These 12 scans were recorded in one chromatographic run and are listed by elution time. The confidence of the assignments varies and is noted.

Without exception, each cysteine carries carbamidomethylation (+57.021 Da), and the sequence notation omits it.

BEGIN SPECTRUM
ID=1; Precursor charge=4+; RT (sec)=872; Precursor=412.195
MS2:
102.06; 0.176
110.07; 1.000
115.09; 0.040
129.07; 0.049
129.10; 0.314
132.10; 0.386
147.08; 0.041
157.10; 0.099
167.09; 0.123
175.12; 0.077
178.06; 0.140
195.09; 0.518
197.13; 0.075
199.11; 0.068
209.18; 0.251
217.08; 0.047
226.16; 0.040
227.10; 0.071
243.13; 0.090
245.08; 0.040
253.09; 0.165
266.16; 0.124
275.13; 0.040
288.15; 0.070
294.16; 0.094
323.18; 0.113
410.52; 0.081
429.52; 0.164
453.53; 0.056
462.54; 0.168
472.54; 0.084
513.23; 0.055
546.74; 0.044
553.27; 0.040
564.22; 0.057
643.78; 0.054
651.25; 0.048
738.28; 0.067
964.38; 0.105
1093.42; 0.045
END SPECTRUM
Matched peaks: no ion series assigned
Best hit: not identified

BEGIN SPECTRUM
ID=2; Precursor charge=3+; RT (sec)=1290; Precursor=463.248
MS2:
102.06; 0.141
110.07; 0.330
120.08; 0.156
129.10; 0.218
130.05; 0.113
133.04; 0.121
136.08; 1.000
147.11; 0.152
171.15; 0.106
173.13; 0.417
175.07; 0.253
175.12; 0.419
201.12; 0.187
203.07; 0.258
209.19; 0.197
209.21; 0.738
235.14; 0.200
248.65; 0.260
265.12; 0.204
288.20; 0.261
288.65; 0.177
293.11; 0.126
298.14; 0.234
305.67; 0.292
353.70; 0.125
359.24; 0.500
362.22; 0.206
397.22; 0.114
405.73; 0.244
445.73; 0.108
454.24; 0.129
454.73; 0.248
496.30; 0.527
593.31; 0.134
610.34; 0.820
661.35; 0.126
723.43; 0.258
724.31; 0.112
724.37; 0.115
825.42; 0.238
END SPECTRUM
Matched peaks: no ion series assigned
Best hit: not identified

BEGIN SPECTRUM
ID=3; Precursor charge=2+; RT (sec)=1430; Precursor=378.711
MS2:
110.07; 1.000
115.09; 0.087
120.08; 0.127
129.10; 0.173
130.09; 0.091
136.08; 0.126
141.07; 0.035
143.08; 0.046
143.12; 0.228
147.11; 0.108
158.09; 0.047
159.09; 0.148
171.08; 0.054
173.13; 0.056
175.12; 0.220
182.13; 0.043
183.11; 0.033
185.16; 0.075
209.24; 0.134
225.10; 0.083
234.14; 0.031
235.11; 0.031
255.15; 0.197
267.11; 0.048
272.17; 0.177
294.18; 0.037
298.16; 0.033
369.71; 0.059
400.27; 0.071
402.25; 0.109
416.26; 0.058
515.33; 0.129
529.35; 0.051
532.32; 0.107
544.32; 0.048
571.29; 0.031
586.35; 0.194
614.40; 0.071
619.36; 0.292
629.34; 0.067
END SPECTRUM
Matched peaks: 175.12 -> y1 +R, 532.32 -> y5, 619.36 -> y6 +S, 225.10 -> b2 +HS, 158.09 -> y1-NH3, 369.71 -> precursor-H2O(2+), 110.07 -> immonium H
Best hit: HSSAKAR - 30%

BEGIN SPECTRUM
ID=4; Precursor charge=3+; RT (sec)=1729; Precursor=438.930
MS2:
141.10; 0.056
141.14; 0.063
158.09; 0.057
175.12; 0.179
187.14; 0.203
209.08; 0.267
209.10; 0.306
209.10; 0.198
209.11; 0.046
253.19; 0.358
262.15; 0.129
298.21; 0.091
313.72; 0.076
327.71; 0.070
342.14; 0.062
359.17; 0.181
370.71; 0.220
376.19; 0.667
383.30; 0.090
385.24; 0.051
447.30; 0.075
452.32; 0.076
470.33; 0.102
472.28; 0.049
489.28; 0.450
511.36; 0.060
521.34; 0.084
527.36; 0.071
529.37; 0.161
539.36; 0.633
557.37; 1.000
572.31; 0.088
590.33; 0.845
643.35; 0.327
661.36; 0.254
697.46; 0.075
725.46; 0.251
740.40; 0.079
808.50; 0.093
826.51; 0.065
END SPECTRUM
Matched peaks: no ion series assigned
Best hit: not identified

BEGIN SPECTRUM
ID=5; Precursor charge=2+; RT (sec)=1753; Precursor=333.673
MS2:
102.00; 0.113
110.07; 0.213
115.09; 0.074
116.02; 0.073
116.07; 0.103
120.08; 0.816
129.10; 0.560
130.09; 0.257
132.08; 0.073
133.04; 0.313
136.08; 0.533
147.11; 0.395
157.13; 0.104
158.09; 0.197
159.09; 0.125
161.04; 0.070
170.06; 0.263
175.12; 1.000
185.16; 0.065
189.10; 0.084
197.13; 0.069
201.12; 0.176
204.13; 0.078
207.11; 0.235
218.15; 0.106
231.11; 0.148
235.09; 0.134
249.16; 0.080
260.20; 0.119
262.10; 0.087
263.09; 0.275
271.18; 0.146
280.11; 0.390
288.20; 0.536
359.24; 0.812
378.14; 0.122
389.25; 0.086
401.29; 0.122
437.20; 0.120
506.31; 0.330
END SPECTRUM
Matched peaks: no ion series assigned
Best hit: not identified

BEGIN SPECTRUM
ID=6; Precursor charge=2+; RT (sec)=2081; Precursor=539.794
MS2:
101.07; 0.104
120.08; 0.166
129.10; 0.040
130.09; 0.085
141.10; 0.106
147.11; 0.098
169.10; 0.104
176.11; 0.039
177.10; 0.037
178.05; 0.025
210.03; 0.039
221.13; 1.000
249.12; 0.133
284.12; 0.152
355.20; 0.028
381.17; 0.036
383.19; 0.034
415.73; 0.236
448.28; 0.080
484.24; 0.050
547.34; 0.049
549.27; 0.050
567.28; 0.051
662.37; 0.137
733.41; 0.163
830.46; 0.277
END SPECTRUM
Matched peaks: 147.11 -> y1 +K, 830.46 -> y8, 415.73 -> y8(2+), 249.12 -> b2 +TF, 129.10 -> y1-H2O, 130.09 -> y1-NH3, 221.13 -> a2, 120.08 -> immonium F
Best hit: TFDGVLEGLK - 25%

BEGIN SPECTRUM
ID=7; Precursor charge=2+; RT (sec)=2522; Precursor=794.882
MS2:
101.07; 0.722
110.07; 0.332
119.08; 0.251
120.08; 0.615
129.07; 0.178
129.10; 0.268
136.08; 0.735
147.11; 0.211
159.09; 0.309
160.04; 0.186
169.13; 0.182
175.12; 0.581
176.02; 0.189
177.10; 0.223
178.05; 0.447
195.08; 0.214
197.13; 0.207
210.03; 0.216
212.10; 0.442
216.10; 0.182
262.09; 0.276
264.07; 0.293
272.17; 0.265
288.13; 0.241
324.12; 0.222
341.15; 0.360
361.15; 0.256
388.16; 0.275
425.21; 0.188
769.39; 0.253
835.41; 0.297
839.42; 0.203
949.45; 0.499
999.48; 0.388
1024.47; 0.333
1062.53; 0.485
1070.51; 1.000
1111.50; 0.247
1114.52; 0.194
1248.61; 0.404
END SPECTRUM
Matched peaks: 175.12 -> y1 +R, 835.41 -> y7, 949.45 -> y8 +N, 1062.53 -> y9 +L, 1248.61 -> y10 +W, 212.10 -> b2 +NP, 341.15 -> b3 +E, 195.08 -> b2-NH3, 324.12 -> b3-NH3, 101.07 -> immonium Q, 120.08 -> immonium F, 159.09 -> immonium W
Best hit: NPEWLNGQQAFER - 90%

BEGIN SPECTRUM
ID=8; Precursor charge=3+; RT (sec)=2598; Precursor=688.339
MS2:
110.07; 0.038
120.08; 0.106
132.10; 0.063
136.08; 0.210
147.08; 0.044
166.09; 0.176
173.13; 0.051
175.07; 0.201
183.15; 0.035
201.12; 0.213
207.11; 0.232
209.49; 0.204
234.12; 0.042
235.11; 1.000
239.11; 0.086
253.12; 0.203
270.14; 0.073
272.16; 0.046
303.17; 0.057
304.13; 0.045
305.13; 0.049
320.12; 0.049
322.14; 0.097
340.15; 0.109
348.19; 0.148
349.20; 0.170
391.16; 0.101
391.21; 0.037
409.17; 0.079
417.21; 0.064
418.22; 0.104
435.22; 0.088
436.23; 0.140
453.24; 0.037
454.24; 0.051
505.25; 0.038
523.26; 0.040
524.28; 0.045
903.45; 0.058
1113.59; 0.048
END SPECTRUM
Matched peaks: no ion series assigned
Best hit: unassigned

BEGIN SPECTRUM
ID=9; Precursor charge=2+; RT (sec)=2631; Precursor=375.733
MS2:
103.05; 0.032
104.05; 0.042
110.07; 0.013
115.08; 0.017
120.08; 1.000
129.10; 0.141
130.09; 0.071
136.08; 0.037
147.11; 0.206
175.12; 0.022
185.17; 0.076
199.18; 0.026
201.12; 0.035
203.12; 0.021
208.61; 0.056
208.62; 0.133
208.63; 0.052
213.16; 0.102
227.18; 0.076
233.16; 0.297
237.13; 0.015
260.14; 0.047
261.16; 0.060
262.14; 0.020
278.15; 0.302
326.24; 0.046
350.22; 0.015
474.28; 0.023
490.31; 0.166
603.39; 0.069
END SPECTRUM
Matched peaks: no ion series assigned
Best hit: unassigned

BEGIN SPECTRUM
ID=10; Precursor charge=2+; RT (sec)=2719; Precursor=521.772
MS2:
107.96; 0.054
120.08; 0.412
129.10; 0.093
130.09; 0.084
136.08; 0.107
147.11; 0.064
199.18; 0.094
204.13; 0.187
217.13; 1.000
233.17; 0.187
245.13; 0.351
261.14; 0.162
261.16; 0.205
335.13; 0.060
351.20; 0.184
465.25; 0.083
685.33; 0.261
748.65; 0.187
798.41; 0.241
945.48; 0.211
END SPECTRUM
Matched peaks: 147.11 -> y1 +K, 204.13 -> y2 +G, 351.20 -> y3 +F, 465.25 -> y4 +N, 685.33 -> y6 +GY, 798.41 -> y7 +L, 945.48 -> y8 +F, 245.13 -> b2 +PF, 129.10 -> y1-H2O, 130.09 -> y1-NH3, 217.13 -> a2, 233.17 -> int. FL-CO, 261.16 -> int. FL, 335.13 -> int. GYN, 120.08 -> immonium F, 136.08 -> immonium Y
Best hit: PFLGYNFGK - 90%

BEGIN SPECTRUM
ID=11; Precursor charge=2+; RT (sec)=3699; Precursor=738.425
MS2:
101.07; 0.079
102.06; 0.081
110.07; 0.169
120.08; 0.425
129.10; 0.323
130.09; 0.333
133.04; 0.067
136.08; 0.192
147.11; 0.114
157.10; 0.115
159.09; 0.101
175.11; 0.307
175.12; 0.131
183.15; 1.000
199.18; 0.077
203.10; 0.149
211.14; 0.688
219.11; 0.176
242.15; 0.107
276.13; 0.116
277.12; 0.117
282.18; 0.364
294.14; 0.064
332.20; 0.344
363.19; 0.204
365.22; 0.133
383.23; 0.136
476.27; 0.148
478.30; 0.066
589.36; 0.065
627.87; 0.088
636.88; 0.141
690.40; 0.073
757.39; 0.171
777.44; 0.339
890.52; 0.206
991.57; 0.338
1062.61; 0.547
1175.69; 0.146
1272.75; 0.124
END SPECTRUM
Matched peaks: no ion series assigned
Best hit: unknown
Part of the spectrum fits: TTPLATISTLLSEK (2+), giving 147.11 -> y1, 203.10 -> b2, 363.19 -> y3, 476.27 -> y4, 589.36 -> y5, 690.40 -> y6, 777.44 -> y7, 890.52 -> y8, 991.57 -> y9, 1062.61 -> y10, 1175.69 -> y11, 1272.75 -> y12

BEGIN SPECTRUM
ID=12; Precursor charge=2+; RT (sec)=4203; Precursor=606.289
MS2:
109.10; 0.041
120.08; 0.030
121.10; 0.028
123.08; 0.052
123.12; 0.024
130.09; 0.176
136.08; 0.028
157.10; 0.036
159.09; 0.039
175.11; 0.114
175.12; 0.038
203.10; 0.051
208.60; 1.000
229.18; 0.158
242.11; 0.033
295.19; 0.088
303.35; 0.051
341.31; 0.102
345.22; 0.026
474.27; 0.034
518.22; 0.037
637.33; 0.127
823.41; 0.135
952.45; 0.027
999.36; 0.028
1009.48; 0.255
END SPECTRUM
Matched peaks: no ion series assigned
Best hit: unknown

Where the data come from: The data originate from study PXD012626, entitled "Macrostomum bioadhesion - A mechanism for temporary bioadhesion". Species sampled: Macrostomum lignano. Recorded for this sample: strain: DV1; material: tail tissue; extract: deglycosylated. Peptides were produced with trypsin as the protease. The instrument was Q Exactive, and the fragmentation method was HCD.